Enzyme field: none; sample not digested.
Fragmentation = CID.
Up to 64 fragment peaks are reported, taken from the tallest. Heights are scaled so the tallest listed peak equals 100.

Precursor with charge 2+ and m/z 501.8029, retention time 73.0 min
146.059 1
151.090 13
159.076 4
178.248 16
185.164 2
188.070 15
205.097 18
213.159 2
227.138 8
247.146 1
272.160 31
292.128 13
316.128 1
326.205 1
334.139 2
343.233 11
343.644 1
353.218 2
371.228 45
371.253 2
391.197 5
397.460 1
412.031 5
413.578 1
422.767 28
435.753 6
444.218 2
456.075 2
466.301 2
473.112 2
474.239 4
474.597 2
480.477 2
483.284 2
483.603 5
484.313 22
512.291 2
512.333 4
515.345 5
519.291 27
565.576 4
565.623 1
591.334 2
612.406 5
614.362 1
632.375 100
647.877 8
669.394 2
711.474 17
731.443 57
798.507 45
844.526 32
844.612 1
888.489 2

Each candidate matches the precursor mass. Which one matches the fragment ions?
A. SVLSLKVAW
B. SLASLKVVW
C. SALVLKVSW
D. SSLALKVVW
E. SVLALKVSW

Candidate C. Match counts for b and y ions: 2 for A, 4 for B, 15 for C, 2 for D and 10 for E.

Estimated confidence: very strong, 99%
Labelled peaks: 205.10 y1; 292.13 y2; 391.20 y3; 519.29 y4; 632.38 y5; 731.44 y6; 844.53 y7; 422.77 y7^2; 159.08 b2; 272.16 b3; 371.23 b4; 484.31 b5; 612.41 b6; 711.47 b7; 798.51 b8; 614.36 y5-H2O; 353.22 b4-H2O; 466.30 b5-H2O; 343.23 a4; 185.16 int(LV-CO); 213.16 int(LV)